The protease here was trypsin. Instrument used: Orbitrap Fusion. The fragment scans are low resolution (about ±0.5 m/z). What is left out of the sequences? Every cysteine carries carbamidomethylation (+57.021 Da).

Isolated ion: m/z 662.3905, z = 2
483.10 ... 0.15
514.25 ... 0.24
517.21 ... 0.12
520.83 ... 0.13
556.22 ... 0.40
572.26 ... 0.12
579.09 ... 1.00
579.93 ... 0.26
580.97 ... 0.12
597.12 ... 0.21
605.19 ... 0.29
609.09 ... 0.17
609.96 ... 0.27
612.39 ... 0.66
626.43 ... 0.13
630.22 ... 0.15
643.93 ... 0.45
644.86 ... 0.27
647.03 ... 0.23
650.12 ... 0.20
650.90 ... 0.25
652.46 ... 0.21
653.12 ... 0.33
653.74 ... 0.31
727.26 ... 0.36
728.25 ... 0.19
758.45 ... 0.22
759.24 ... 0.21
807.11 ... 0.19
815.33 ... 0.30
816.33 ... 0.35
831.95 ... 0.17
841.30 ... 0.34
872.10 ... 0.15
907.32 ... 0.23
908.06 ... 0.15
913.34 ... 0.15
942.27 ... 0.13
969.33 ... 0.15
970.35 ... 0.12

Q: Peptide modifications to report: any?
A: No, nothing to report.

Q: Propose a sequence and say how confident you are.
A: VIAAGANPIQITR 0.99

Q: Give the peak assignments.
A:
b6	483.10
y4	517.21
y10(2+)	520.83
y11(2+)	556.22
b7-18	579.09
b7-18 13C	579.93
b7	597.12
y5	630.22
prec-18(2+)	653.12
y6	727.26
y6 13C	728.25
b9	807.11
y7	841.30
y9	969.33
y9 13C	970.35

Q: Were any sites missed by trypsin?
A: Zero.

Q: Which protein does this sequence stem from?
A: Uncharacterized protein (KP509_34G041900, A0A8T2QKR7), residues 175 to 187.